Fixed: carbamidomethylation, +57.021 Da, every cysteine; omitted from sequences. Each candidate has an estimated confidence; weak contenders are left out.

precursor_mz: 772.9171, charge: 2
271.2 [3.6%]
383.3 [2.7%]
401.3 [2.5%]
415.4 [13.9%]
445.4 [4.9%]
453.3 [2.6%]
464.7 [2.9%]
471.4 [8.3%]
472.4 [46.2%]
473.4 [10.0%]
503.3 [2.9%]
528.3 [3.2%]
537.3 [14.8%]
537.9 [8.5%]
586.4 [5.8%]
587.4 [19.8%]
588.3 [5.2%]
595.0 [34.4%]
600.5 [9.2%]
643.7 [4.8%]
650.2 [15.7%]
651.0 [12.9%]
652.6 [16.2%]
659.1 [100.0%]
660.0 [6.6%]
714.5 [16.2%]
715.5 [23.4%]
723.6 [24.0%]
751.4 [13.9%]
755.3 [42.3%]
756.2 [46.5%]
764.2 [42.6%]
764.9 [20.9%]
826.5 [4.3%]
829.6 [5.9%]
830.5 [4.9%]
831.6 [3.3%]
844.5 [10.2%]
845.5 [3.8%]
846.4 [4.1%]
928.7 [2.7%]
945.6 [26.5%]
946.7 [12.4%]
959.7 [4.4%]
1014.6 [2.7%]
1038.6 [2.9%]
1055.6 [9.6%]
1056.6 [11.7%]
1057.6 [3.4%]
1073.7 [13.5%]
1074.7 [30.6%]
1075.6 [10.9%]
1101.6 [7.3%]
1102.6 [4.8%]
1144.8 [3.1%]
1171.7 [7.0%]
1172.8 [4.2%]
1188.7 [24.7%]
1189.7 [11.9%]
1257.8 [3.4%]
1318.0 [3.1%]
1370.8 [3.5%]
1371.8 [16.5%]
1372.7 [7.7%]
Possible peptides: {"VEKNETEKDALIR": 0.99}
Elemental formula: C65H113N19O24; Mass error: -0.6 ppm; Bond coverage: 12 of 12; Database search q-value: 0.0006; Source protein: 8-oxo-dGTP diphosphatase (NWMN_2387, A0A0H3KAH9); Protein's organism: Staphylococcus aureus; Precursor neutral mass: 1543.820 Da; Stretches of unproven order: none
Peak annotations:
659.1: y11 2+
472.4: y4
764.2: parent-H2O 2+
595.0: y10 2+
1074.7: y9
945.6: y8
1188.7: y10
723.6: y12 2+
715.5: y6
587.4: y5
714.5: y12-H2O 2+
650.2: y11-H2O 2+
1073.7: b9
946.7: y8 iso1
1189.7: y10 iso1
1056.6: b9-NH3
1075.6: y9 iso1
844.5: y7
1055.6: b9-H2O
600.5: b5
537.9: y9 2+
471.4: b4
1171.7: y10-NH3
588.3: y5 iso1
830.5: b7
826.5: y7-H2O
1172.8: y10-NH3 iso1
845.5: y7 iso1
271.2: y2-NH3
1370.8: b12
1257.8: b11
831.6: b7 iso1
928.7: y8-NH3
383.3: y3-H2O
453.3: b4-H2O
401.3: y3

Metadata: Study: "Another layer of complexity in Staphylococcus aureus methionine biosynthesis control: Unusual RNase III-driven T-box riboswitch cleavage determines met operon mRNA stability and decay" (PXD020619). Sample organism: Staphylococcus aureus subsp. aureus str. Newman. Protease used: trypsin. MS2 resolution: low (0.5 m/z tolerance).